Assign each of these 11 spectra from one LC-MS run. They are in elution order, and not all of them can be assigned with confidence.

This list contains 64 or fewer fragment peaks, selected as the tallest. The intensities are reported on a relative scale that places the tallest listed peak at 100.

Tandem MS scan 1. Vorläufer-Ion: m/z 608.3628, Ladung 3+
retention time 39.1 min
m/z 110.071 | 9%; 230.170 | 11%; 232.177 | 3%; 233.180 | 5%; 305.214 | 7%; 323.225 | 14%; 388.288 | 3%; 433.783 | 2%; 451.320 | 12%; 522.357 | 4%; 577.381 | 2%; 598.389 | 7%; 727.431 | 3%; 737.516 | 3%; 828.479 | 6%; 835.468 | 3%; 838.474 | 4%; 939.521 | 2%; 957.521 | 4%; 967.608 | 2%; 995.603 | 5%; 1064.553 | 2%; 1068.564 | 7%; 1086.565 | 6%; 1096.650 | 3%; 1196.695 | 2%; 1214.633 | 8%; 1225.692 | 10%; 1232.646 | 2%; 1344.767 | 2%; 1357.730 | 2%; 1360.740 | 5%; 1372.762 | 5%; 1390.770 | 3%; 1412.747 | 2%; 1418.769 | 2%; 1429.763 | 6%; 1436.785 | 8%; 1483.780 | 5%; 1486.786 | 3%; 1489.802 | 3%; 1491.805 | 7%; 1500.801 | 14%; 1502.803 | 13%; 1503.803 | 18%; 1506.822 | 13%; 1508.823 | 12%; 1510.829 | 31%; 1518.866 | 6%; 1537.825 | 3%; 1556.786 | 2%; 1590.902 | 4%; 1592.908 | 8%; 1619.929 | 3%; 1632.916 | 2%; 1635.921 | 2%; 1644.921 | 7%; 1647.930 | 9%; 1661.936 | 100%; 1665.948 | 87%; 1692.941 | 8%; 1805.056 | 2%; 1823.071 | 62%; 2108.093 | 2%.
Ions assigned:
305.214 whole tag
433.783 b2 2+
451.320 y1
598.389 y2
727.431 y3
737.516 b1
828.479 y4
957.521 y5
967.608 a3
995.603 b3
1086.565 y6
1096.650 b4
1225.692 b5
1344.767 a6
1372.762 b6
1823.071 precursor
Putative peptide: (+304.21)-K(+304.21)EETEFK(+304.21)
Confidence: 90%
Alternative assignments: none
PTMs: a TMTpro tag on the N-terminus, a TMTpro tag on K1 and a TMTpro tag on K7
Molecular formula: C64[13C]21H138N12[15N]6O24
Matched intensity: 23%
Cleavages seen: 6 of 6
Organism: Rattus norvegicus
Specificity: one end was not made by the enzyme

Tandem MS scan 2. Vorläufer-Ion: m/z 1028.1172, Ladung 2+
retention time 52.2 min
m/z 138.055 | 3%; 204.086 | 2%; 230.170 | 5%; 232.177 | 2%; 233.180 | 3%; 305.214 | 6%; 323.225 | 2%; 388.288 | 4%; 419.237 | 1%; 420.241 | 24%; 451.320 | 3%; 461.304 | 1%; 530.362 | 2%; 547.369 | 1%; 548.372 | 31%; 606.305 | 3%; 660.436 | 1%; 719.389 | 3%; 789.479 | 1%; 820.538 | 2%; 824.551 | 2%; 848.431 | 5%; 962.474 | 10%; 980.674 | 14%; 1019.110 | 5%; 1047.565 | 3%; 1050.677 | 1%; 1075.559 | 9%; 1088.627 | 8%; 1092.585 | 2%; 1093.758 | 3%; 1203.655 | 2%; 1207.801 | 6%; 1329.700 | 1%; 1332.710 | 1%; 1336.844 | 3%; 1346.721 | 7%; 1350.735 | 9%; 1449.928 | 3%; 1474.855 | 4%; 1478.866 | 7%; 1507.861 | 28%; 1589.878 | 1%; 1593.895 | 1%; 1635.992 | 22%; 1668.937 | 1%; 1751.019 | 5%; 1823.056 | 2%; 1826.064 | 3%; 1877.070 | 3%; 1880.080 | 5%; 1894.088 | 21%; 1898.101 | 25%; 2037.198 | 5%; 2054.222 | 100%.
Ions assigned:
305.214 whole tag
420.241 b1
451.320 y1
530.362 y2-H2O
548.372 y2
606.305 b3
660.436 internal NIK(+304.21)
719.389 b4
789.479 internal ENIK(+304.21)
848.431 b5
962.474 b6
980.674 y3
1019.110 precursor-H2O 2+
1047.565 a7
1075.559 b7
1093.758 y4
1207.801 y5
1336.844 y6
1449.928 y7
1507.861 b8
1635.992 y9
Putative peptide: (+304.21)-N(+0.98)GELENIK(+304.21)PK(+304.21)
Confidence: 99%
Alternative assignments: none
PTMs: a TMTpro tag on the N-terminus, deamidation on N1, a TMTpro tag on K8 and a TMTpro tag on K10
Molecular formula: C73[13C]21H158N16[15N]6O27
Matched intensity: 43%
Cleavages seen: 8 of 9
Organism: Rattus norvegicus

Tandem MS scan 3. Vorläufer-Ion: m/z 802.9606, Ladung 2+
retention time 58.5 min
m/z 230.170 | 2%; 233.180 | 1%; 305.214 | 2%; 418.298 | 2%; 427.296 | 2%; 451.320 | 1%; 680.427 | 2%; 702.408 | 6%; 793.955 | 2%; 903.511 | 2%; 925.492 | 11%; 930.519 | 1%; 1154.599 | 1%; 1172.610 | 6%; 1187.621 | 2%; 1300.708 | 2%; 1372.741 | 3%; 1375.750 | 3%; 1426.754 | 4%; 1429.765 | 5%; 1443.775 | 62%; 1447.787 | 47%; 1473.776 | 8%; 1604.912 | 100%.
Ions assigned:
305.214 whole tag
418.298 b1
451.320 y1
680.427 y4
793.955 precursor-H2O 2+
925.492 b5
1154.599 b8
1187.621 y8
1604.912 precursor
Putative peptide: (+304.21)-LQELDAASK(+304.21) and a sodium ion in place of a proton (+21.982 Da), position not fixed by the fragments
Confidence: 40%
Alternative assignments: none

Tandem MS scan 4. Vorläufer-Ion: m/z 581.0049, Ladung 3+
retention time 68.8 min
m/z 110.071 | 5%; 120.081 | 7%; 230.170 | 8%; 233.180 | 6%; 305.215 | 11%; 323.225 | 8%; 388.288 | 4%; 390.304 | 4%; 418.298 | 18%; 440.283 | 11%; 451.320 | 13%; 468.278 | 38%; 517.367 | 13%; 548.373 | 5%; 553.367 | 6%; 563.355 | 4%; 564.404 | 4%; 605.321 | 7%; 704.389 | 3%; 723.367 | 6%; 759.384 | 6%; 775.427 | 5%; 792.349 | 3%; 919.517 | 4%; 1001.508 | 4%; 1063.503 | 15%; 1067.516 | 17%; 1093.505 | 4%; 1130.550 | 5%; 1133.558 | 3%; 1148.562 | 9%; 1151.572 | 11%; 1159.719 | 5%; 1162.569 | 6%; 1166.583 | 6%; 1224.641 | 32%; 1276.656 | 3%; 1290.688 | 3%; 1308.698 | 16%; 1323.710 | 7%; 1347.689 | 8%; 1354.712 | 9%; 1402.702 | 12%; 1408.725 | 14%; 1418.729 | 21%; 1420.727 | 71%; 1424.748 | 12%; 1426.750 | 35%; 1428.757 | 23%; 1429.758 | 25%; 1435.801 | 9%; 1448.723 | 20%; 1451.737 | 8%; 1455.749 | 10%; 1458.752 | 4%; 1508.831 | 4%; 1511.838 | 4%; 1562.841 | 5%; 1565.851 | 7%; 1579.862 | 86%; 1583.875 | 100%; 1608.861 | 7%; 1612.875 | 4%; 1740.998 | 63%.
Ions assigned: -
Putative peptide: none found

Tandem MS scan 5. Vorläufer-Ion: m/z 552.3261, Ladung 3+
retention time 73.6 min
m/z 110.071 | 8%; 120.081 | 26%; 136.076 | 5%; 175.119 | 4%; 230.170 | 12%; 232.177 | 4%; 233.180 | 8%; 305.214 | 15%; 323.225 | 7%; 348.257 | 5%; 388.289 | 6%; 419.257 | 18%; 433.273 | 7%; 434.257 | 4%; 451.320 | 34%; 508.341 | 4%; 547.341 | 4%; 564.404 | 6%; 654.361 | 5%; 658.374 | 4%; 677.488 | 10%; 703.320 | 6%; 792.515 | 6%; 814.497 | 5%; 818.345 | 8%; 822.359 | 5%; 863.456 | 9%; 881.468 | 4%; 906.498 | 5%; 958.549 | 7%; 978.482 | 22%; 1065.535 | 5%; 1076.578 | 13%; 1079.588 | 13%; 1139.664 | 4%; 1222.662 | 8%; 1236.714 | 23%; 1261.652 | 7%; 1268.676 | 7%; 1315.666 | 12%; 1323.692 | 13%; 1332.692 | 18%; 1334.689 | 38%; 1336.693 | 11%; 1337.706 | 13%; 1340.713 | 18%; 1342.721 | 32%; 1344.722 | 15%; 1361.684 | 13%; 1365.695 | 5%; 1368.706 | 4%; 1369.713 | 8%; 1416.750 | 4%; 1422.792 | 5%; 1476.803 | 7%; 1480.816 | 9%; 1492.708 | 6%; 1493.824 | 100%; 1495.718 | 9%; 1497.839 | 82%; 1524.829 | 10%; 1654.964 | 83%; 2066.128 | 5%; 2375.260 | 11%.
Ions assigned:
305.214 whole tag
419.257 b1
451.320 y1
564.404 y2
677.488 y3
792.515 y4
863.456 b5
978.482 b6
1139.664 y7
1236.714 y8
1654.964 precursor
Putative peptide: (+304.21)-NPPIDDLIK(+304.21) with a sodium ion in place of a proton (+21.982 Da); the site is not settled
Confidence: 40%
Alternative assignments: none

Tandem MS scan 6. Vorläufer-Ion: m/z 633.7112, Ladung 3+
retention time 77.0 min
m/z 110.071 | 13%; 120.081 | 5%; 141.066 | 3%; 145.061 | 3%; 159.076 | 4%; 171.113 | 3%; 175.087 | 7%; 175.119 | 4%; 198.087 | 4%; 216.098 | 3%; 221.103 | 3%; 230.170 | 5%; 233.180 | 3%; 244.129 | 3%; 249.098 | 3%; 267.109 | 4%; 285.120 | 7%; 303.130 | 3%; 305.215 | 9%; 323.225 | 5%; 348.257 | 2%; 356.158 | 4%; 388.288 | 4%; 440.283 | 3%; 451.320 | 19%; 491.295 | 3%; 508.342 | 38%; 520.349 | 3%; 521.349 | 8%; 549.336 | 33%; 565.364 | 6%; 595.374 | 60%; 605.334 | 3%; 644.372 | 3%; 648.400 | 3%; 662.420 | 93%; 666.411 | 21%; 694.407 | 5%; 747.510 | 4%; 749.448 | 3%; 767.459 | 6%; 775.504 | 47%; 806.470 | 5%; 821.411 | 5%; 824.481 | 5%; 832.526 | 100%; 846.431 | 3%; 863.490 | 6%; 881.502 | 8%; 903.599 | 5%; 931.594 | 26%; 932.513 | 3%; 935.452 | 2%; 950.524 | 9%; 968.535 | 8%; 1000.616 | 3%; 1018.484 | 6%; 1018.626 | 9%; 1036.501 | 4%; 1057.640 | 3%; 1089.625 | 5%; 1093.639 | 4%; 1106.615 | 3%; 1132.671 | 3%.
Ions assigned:
120.081 immonium F
141.066 internal GT-H2O
145.061 internal SG
159.076 internal GT
171.113 internal IG
198.087 internal GGT-H2O
216.098 internal GGT
244.129 internal GVS
303.130 internal SGGT
305.215 whole tag
451.320 y1
508.342 y2
549.336 b2
595.374 y3
648.400 y4-H2O
662.420 b3
666.411 y4
747.510 a4
767.459 y5
775.504 b4
806.470 y6-H2O
824.481 y6
832.526 b5
863.490 y7-H2O
881.502 y7
903.599 a6
931.594 b6
950.524 y8-H2O
968.535 y8
1000.616 b7-H2O
1018.626 b7
1057.640 b8-H2O
1106.615 y10-H2O
1132.671 b9
Putative peptide: (+304.21)-PFLIGVSGGTASGK(+304.21)
Confidence: 99%
Alternative assignments: none
PTMs: a TMTpro tag on the N-terminus and a TMTpro tag on K14
Molecular formula: C74[13C]14H145N17[15N]4O24
Matched intensity: 81%
Cleavages seen: 12 of 13
Specificity: one end was not made by the enzyme

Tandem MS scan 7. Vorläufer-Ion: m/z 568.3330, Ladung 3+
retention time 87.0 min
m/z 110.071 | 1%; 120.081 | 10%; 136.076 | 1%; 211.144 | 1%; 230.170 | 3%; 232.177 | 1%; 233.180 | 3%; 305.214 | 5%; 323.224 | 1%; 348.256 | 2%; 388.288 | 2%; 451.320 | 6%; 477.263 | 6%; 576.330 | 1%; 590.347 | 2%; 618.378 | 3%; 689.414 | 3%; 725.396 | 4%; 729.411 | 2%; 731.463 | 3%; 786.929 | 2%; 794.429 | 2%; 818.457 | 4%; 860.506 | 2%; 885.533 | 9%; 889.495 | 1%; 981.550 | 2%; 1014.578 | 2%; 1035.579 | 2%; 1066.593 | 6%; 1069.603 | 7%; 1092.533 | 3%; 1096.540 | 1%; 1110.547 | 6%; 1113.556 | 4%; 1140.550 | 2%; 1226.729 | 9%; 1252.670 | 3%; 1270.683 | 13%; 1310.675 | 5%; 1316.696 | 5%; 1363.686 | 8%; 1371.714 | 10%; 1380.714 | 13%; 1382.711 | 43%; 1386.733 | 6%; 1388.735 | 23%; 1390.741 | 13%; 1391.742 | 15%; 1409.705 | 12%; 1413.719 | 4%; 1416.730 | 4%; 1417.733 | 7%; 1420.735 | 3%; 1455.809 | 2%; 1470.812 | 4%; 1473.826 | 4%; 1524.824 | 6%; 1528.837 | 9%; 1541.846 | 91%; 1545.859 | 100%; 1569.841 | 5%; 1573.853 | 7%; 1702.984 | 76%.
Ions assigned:
305.214 whole tag
451.320 y1
477.263 b2
576.330 b3
689.414 b4
818.457 b5
885.533 y5
889.495 b6
1014.578 y6
1226.729 y8
1252.670 b9
1702.984 precursor
Putative peptide: (+304.21)-GDVLEAVLEK(+304.21) with a sodium ion in place of a proton (+21.982 Da) (unlocalised)
Confidence: 40%
Alternative assignments: none

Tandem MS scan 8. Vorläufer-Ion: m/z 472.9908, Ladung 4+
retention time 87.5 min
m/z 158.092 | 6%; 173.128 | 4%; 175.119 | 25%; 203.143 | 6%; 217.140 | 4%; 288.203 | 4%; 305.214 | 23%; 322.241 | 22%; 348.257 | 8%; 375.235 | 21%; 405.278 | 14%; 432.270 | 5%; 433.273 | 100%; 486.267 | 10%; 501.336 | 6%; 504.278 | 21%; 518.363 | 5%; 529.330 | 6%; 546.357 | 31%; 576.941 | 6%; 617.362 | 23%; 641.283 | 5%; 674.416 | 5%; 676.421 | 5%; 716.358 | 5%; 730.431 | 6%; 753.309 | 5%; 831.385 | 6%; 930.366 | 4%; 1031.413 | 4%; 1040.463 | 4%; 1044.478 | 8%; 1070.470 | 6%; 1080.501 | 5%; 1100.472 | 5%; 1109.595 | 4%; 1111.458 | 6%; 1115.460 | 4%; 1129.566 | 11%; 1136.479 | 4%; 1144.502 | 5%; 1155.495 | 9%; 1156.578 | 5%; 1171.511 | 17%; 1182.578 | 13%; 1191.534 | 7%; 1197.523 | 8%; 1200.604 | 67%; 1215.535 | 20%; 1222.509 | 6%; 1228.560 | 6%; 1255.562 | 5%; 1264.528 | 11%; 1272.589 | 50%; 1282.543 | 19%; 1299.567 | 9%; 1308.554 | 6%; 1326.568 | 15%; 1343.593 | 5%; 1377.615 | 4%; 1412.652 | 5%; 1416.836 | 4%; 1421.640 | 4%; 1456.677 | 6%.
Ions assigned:
158.092 y1-NH3
175.119 y1
288.203 y2
305.214 whole tag
375.235 y3
405.278 a1
433.273 b1
486.267 y4-H2O
504.278 y4
518.363 a2
529.330 b2-NH3
546.357 b2
617.362 y5
674.416 b3
753.309 y6-NH3
930.366 y7
1031.413 y8
1144.502 y9
1197.523 y10-H2O
1215.535 y10
1255.562 b8-NH3
1272.589 b8
1326.568 y11-NH3
1343.593 y11
1456.677 y12
Putative peptide: (+304.21)-QLQALTC(+57.02)DLESLR with a calcium ion in place of two protons (+37.947 Da) (unlocalised)
Confidence: 90%
Alternative assignments: none
Organism: Rattus norvegicus

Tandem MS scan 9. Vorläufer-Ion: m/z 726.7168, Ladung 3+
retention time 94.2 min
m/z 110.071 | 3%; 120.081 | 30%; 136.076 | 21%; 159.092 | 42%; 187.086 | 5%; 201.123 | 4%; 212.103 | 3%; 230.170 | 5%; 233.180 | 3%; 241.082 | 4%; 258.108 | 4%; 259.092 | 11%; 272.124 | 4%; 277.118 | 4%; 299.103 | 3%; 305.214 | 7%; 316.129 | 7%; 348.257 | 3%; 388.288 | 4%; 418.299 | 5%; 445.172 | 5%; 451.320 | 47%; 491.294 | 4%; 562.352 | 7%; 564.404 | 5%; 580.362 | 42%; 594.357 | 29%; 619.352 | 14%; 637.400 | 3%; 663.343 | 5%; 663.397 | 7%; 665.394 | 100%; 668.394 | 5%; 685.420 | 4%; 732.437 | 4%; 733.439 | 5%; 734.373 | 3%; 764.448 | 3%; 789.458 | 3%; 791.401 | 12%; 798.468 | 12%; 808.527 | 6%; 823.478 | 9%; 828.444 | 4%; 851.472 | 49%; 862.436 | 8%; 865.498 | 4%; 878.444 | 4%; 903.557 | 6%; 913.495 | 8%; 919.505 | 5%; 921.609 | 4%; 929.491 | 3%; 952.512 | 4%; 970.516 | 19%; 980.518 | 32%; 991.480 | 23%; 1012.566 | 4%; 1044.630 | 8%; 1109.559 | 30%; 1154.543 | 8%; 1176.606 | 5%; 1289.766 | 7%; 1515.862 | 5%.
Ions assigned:
120.081 immonium F
159.092 immonium W
241.082 internal EE-H2O
259.092 internal EE
272.124 internal VGD
277.118 internal FE
305.214 whole tag
316.129 internal WE
445.172 internal WEE
451.320 y1
562.352 y2-H2O
580.362 y2
594.357 b3
637.400 a4
665.394 b4
798.468 y4
823.478 a5
851.472 b5
913.495 y5
952.512 y6-H2O
970.516 y6
980.518 b6
1109.559 b7
Putative peptide: (+304.21)-FAAAWEEVGDAFEK(+304.21)
Confidence: 99%
Alternative assignments: none
PTMs: a TMTpro tag on the N-terminus and a TMTpro tag on K14
Molecular formula: C89[13C]14H150N18[15N]4O29
Matched intensity: 68%
Cleavages seen: 10 of 13
Organism: Rattus norvegicus
Specificity: one end was not made by the enzyme

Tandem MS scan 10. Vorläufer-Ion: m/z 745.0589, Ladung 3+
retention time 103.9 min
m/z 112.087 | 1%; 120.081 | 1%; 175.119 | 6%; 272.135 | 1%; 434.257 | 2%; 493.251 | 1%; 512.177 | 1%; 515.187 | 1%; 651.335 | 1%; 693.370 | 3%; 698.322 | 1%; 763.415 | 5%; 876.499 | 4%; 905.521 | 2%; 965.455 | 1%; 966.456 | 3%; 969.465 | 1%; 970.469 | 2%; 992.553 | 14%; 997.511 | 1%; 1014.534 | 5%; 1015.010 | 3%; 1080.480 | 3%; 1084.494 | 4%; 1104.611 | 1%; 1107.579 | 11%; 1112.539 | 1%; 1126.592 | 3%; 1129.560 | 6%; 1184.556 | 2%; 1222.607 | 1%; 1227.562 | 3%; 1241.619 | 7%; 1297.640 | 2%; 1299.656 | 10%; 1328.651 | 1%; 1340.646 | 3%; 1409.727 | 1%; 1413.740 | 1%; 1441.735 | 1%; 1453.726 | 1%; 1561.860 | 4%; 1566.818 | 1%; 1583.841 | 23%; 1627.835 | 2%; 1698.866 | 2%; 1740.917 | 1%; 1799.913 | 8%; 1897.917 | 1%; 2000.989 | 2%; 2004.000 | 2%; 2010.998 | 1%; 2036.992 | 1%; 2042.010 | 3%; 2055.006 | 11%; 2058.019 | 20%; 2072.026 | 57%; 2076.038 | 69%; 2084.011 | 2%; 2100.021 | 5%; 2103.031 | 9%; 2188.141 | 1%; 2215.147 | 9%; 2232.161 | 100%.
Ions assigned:
112.087 immonium R-NH3
120.081 immonium F
175.119 y1
272.135 y2-NH3
434.257 b1
493.251 y4
693.370 y6
763.415 b4
876.499 b5
905.521 y8
992.553 y9
1107.579 y10
1126.592 b7
1227.562 y11-NH3
1241.619 b8
1328.651 b9
1340.646 y12-NH3
1413.740 a10
1441.735 b10
1453.726 y13-NH3
1566.818 y14-NH3
1583.841 y14
1627.835 b12
1698.866 y15
1740.917 b13
1799.913 y16
2042.010 b16-NH3
Putative peptide: (+304.21)-ETDLLLDDSLVSLFGNR, carrying a sodium ion in place of a proton (+21.982 Da) at an undetermined site
Confidence: 90%
Alternative assignments: none
Organism: Rattus norvegicus

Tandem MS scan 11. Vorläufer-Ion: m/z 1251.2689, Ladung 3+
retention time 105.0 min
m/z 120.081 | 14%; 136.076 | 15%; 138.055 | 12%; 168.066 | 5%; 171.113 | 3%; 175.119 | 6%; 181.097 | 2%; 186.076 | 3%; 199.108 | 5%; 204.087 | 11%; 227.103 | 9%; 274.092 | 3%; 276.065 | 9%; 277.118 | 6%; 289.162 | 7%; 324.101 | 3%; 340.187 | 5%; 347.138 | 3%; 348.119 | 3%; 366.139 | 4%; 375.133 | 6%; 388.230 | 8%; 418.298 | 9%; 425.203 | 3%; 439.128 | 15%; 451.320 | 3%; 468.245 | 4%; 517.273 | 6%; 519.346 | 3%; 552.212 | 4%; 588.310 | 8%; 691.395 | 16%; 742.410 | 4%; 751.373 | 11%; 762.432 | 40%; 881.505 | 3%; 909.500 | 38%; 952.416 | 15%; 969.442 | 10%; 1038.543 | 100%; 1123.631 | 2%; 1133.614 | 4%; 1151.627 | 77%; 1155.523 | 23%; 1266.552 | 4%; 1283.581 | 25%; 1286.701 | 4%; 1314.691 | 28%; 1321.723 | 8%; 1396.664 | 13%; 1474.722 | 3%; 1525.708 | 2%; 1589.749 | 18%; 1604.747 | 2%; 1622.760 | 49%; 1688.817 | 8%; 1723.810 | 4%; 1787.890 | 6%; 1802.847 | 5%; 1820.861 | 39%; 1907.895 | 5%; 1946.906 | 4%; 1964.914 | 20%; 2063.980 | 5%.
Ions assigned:
120.081 immonium F
136.076 immonium Y
171.113 internal PT-CO
175.119 y1
181.097 internal PT-H2O
199.108 internal PT
227.103 internal PE
276.065 internal C(+57.02)D
277.118 internal FE
289.162 y2
324.101 internal YC(+57.02)
340.187 internal PEI
375.133 internal C(+57.02)DV
388.230 y3
418.298 b1
425.203 internal PTPE
439.128 internal YC(+57.02)D
468.245 internal PEIQ
517.273 y4
519.346 b2
552.212 internal LYC(+57.02)D
588.310 y5
691.395 b4
751.373 y6
762.432 b5
881.505 a6
909.500 b6
952.416 y7-NH3
969.442 y7
1038.543 b7
1123.631 a8
1133.614 b8-H2O
1151.627 b8
1155.523 y8
1266.552 y9-NH3
1283.581 y9
1286.701 a9
1314.691 b9
1396.664 y10
1474.722 b10
1525.708 y11
1589.749 b11
1604.747 y12-H2O
1622.760 y12
1688.817 b12
1723.810 y13
1787.890 b13
1802.847 y14-H2O
1820.861 y14
1907.895 y15
1946.906 y16-H2O
1964.914 y16
2063.980 y17
Putative peptide: (+304.21)-LTGDAFELYC(+57.02)DVVGSPTPEIQWW(+31.99)YAEVNR
Confidence: 90%
Alternative assignments: none
PTMs: a TMTpro tag on the N-terminus, carbamidomethylation on C10 and dioxidation on W23
Molecular formula: C164[13C]7H248N38[15N]2O53S
Matched intensity: 93%
Cleavages seen: 27 of 28
Organism: Rattus norvegicus

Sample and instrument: Source organism: Rattus norvegicus. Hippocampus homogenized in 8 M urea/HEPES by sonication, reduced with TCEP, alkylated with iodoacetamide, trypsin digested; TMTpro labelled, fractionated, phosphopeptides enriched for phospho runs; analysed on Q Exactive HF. Recorded for this sample: material: hippocampus; time: aged (70 weeks old at start); tmt mix: ethanol gavage and water gavage rats; fraction: 1. Proteins were cut into peptides with trypsin. Data acquired on Q Exactive HF.